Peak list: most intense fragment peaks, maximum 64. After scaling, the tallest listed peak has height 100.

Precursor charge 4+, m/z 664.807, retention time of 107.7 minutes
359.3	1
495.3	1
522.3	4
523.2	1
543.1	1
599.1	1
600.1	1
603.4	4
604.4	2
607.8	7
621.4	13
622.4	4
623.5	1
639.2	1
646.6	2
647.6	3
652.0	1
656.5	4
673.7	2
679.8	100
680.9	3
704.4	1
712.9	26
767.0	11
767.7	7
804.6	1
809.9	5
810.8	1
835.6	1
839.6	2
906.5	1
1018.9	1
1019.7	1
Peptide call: DDQYVPQC(+71.04)DDLGHFIPLQC(+57.02)HGK
P(correct): 35%
Observed mass: 2655.199 Da
Assignments: y7 (839.6); y11++ (647.6); y19+++ (767.0); b4 (522.3); b5 +V (621.4); b5-H2O (603.4); b4 M+1 (523.2); b5 M+1 (622.4)

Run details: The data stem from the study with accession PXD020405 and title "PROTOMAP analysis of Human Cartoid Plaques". The sample analysed here came from Homo sapiens. Recorded for this sample: material: carotid atherosclerotic plaque tissue; clinical group: carotid atherosclerosis; method: SDS-PAGE in-gel tryptic digest, label-free LC-MS/MS; fraction: gel band 3. The enzyme used for digestion was trypsin. Fragmentation = CID. Low-resolution MS/MS; allow 0.5 m/z on fragment masses.